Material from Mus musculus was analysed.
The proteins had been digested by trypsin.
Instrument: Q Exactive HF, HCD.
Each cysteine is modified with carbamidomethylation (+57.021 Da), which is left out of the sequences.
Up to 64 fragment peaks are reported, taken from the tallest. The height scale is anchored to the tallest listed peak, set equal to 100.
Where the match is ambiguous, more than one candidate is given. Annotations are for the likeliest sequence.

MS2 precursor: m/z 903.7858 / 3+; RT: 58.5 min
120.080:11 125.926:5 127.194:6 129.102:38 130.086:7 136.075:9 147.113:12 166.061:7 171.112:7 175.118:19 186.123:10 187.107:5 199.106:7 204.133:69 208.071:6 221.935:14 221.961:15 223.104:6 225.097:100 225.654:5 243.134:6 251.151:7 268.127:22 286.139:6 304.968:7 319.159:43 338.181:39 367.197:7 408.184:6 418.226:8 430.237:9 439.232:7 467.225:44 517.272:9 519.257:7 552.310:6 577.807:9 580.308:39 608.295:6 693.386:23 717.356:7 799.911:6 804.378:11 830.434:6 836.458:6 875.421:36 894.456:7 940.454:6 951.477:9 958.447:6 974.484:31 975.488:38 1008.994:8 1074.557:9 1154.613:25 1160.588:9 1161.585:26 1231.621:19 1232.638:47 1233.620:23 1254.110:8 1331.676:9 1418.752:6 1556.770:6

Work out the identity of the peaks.
147.11 is y1, 204.13 is y2, 319.16 is y3, 418.23 is y4, 1154.61 is y11, 577.81 is y11++, 830.43 is y16++, 940.45 is y18++, 1008.99 is y19++, 225.10 is b2, 338.18 is b3, 467.23 is b4, 580.31 is b5, 693.39 is b6, 129.10 is y1-H2O, 130.09 is y1-NH3, 186.12 is y2-H2O, 187.11 is y2-NH3, 552.31 is a5, 171.11 is internal PT-CO, 199.11 is internal PT, 243.13 is internal IE, 251.15 is internal HI, 120.08 is F immonium, 136.08 is Y immonium

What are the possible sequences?
SHIEIIHGYATFADGPRPTVEVN(+0.98)GK - 0.99

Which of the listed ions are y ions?
y1, y2, y3, y4, y11, y16, y18 and y19.